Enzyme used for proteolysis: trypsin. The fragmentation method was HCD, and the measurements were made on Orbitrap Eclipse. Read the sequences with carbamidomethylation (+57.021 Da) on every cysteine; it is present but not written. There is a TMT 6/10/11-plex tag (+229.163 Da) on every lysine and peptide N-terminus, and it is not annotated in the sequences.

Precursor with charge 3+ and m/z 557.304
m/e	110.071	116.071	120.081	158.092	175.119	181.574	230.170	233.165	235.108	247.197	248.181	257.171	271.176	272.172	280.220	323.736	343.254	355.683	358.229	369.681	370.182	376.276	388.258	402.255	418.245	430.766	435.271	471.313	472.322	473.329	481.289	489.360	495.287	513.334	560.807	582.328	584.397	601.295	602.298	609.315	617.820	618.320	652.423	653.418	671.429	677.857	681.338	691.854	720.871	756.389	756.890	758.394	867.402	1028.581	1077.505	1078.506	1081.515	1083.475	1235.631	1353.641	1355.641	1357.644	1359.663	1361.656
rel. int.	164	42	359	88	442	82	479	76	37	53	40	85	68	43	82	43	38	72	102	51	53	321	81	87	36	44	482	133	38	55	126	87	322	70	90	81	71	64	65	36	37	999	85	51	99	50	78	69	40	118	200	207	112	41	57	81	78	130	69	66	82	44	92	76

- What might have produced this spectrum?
  KSEGEMDFLR (99%)

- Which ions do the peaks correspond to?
  y(1) = 175.119, y(3) = 435.271, y(5) = 681.338, y(7) = 867.402, y(9) = 1083.475, b(3)^2+ = 402.255, b(4)^2+ = 430.766, b(5)^2+ = 495.287, b(6)^2+ = 560.807, b(7) = 1235.631, b(7)^2+ = 618.320, b(8)^2+ = 691.854, y(1)-NH3 = 158.092, y(2)-NH3 = 271.176, y(3)-NH3 = 418.245, b(7)-H2O^2+ = 609.315, immonium F = 120.081, intact tag = 230.170

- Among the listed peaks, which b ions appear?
  b3, b4, b5, b6, b7 and b8.

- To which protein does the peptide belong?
  Eukaryotic translation initiation factor 3 subunit L (Eif3l, Q8QZY1), residues 207 to 216.

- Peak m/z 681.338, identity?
  The ion observed at m/z 681.338 is y(5). It represents the last 5 residues (MDFLR), charge 1+.